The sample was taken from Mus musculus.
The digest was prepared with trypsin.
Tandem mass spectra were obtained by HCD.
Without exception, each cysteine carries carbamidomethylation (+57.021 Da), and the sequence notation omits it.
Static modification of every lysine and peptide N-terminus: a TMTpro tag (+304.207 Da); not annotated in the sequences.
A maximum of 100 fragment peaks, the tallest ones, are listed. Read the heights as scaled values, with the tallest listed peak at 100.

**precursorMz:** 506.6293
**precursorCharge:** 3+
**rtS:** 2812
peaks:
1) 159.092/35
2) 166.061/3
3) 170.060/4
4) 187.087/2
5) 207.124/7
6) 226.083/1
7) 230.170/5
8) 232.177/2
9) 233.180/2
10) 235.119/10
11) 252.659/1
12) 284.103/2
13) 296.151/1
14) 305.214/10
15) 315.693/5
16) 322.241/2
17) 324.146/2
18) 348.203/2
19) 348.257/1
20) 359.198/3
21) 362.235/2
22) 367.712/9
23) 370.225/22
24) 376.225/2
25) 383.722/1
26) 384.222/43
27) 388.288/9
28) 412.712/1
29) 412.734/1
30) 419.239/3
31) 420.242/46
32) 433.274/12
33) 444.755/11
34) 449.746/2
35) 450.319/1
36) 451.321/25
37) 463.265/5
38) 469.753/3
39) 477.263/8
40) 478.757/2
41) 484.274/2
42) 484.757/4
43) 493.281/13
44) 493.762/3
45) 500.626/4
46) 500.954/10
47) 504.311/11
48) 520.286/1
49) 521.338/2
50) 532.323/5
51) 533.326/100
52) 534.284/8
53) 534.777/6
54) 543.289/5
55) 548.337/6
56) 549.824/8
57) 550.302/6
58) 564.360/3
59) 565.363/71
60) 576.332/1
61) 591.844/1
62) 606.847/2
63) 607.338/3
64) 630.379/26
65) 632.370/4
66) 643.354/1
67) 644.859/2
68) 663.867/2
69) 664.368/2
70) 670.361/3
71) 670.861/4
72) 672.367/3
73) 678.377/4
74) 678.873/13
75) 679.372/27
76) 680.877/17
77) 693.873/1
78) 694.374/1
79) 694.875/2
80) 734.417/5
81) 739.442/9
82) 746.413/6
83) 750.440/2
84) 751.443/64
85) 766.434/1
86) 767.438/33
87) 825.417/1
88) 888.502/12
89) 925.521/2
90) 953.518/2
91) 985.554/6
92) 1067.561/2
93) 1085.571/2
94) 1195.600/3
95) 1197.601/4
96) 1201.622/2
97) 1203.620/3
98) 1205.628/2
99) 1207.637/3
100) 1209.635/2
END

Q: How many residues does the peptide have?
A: The peptide has 7 residues.

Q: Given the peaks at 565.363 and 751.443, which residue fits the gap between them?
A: That is a gap of 186.080, so it matches tryptophan (W) (residue mass 186.079).

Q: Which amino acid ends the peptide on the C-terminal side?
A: Lysine [K].

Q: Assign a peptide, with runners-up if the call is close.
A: DLPHWNK, very high

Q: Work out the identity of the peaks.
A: {"159.092": "W immonium", "207.124": "PH-CO internal", "235.119": "PH internal", "296.151": "HW-CO internal", "305.214": "whole tag", "324.146": "HW internal", "348.203": "LPH internal", "367.712": "y3-NH3^2+", "376.225": "y3^2+", "384.222": "b4^2+", "420.242": "b1", "444.755": "y4^2+", "451.321": "y1", "477.263": "b5^2+", "493.281": "y5^2+", "500.626": "prec-H2O^3+", "500.954": "prec-NH3^3+", "533.326": "b2", "534.284": "b6^2+", "548.337": "y2-NH3", "549.824": "y6^2+", "565.363": "y2", "630.379": "b3", "734.417": "y3-NH3", "739.442": "a4", "751.443": "y3", "767.438": "b4", "888.502": "y4", "925.521": "a5", "953.518": "b5", "985.554": "y5", "1067.561": "b6"}

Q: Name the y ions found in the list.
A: y1, y2, y3, y4, y5 and y6.

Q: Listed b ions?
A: b1, b2, b3, b4, b5 and b6.

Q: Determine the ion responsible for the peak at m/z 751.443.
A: What appears at m/z 751.443 is y3, namely the last 3 residues (WNK), charge 1+.